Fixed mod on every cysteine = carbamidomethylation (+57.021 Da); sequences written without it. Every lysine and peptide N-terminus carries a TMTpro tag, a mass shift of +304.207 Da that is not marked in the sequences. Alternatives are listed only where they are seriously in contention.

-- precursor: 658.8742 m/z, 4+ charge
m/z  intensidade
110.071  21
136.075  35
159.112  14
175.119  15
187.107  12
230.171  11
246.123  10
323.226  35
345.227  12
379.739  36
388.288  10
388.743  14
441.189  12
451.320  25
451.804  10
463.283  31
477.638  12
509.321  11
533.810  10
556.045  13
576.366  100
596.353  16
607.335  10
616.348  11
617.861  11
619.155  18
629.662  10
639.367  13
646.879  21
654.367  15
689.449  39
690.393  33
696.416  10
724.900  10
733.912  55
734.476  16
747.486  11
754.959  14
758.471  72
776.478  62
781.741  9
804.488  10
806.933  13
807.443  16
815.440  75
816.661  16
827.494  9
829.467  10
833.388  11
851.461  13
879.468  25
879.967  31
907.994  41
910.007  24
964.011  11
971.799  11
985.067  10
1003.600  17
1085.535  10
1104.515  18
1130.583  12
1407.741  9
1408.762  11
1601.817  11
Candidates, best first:
1) SALLSVQYSSTSSDRPVVK [99%]
Modified residues: only the fixed ones
Matched intensity: 56%
Cleavages seen: 13 of 18
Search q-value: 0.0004
Protein: Hepatic and glial cell adhesion molecule (HEPACAM, Q14CZ8)
Position in protein: 50-68
Protein's organism: Homo sapiens
Peak labels: imm. Y 136.075; internal-SV-CO 159.112; internal-SV 187.107; y1 451.320; y5++ 451.804; b2 463.283; y6++ 509.321; b3 576.366; y8++ 596.353; y9++ 646.879; p-H2O++++ 654.367; b4 689.449; y10++ 690.393; y11-H2O++ 724.900; y11++ 733.912; b5-H2O 758.471; b5 776.478; y12-NH3++ 806.933; y12++ 815.440; y13++ 879.468; y13++ iso1 879.967; y15-NH3++ 964.011; b7 1003.600

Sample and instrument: The sample material stems from Homo sapiens. Conditions of this sample: run type: fraction series; material: spinal cord tissue; extract: high-pH reversed-phase peptide fraction; fraction: 23. The protein sample was treated with trypsin for digestion. Mass spectrometer: Orbitrap Astral. Fragmentation method: HCD.